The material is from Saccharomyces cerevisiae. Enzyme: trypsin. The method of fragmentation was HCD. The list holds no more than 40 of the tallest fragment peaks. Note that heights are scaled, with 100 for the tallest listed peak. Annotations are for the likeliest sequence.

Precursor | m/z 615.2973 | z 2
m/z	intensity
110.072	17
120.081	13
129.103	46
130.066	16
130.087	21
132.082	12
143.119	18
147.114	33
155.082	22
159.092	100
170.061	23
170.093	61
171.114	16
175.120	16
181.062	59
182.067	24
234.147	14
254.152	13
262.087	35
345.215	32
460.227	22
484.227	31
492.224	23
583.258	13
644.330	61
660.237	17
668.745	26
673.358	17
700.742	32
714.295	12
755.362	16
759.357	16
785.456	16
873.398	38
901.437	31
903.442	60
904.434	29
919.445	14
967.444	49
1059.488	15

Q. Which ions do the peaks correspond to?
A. 159.092 -> imm(W), 644.330 -> y6, 129.103 -> y1-H2O, 873.398 -> y8, 147.114 -> y1, 345.215 -> y3, 130.087 -> y1-NH3, 143.119 -> a2, 171.114 -> b2, 759.357 -> y7, 1059.488 -> y9

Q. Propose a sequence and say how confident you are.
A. VAWNDPSDPTK
Probability: 0.99
Alternative assignments: nothing close

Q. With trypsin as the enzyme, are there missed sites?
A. No site was missed.

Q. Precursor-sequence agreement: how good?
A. By calculation the m/z is 615.2935, which means an error of +6.2 ppm.

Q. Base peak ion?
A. m/z: 159.092 | Ion: imm(W) | Description: the immonium ion of tryptophan

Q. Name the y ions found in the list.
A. y1, y3, y6, y7, y8 and y9.